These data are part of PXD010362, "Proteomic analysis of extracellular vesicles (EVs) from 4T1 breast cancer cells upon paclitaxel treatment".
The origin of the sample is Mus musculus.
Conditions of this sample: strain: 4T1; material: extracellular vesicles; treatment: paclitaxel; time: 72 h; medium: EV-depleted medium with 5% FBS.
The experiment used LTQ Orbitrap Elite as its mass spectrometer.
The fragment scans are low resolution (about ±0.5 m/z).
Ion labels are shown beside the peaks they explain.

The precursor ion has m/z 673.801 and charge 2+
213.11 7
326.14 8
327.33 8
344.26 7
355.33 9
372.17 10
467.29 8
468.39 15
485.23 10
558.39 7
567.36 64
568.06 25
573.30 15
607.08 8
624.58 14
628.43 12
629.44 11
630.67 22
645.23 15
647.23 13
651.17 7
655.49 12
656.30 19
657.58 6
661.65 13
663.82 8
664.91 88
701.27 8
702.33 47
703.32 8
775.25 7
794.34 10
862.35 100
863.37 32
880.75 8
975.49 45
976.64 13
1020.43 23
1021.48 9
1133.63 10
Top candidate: no confident match